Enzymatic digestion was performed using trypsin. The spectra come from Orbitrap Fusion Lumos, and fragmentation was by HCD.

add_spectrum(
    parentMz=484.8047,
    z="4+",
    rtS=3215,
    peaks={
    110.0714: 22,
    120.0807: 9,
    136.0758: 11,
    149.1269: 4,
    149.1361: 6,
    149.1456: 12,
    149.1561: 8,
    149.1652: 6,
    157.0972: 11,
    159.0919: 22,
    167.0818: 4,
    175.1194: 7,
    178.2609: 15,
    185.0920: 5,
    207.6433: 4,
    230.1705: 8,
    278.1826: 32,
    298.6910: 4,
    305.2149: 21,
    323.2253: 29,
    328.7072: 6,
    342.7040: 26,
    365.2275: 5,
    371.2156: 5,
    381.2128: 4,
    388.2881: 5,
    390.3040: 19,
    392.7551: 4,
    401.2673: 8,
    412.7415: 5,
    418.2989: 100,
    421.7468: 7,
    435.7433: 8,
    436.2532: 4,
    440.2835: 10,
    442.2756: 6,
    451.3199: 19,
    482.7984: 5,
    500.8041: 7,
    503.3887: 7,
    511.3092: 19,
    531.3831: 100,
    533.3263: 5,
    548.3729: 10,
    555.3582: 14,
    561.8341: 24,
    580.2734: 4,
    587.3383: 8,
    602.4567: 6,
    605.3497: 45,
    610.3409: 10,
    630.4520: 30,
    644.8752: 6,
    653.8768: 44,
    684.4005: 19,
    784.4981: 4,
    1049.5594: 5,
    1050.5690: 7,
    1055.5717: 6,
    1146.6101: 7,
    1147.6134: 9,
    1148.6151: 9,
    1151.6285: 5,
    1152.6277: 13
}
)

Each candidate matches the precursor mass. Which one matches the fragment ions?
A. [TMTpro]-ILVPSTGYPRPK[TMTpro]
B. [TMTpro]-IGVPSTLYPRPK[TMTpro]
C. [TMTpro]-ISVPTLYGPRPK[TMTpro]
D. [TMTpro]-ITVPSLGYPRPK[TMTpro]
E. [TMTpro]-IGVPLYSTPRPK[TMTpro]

Best fit: A
Matching the b and y ions to the spectrum gives 12 for A, 5 for B, 5 for C, 6 for D and 4 for E.

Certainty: 99%
Assignments: 531.3831 (b(2)) | 418.2989 (b(1)) | 605.3497 (y(8)++) | 653.8768 (y(9)++) | 630.4520 (b(3)) | 561.8341 (y(7)++) | 305.2149 (tag ion) | 390.3040 (a(1)) | 511.3092 (y(6)++) | 451.3199 (y(1)) | 136.0758 (imm. Y) | 157.0972 (internal PS-CO) | 548.3729 (y(2)) | 401.2673 (y(4)++) | 503.3887 (a(2)) | 644.8752 (y(9)-H2O++) | 602.4567 (a(3)) | 482.7984 (y(5)++) | 185.0920 (internal PS) | 436.2532 (y(9)+++) | 784.4981 (y(4)-NH3) | 392.7551 (y(4)-NH3++) | 167.0818 (internal PS-H2O)